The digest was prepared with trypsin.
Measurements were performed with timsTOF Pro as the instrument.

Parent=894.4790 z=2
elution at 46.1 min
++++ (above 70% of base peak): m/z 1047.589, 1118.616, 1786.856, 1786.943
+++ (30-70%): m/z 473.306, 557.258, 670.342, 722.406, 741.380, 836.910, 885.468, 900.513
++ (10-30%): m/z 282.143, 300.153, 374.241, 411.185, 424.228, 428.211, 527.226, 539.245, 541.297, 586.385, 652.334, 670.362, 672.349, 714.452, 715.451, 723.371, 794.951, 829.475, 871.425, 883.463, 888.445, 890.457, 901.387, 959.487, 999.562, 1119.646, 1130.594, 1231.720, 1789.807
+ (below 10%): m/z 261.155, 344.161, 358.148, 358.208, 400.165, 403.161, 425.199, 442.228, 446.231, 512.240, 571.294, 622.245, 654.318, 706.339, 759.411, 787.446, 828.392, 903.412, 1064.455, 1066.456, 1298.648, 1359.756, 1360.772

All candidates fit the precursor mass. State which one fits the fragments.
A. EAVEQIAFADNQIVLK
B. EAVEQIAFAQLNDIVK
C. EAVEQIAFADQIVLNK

C (EAVEQIAFADQIVLNK).

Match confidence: firm, 99%
Assignments: 261.16 is y2, 282.14 is b3-H2O, 300.15 is b3, 374.24 is y3, 411.19 is b4-H2O, 428.21 is int(AVEQ), 442.23 is int(EQIA), 473.31 is y4, 539.25 is b5-H2O, 557.26 is b5, 586.39 is y5, 652.33 is b6-H2O, 670.34 is b6, 714.45 is y6, 723.37 is b7-H2O, 741.38 is b7, 829.48 is y7, 871.43 is b8-NH3, 885.47 is p-H2O++, 888.45 is b8, 900.51 is y8, 959.49 is b9, 1047.59 is y9, 1118.62 is y10, 1231.72 is y11, 1298.65 is b12-NH3, 1359.76 is y12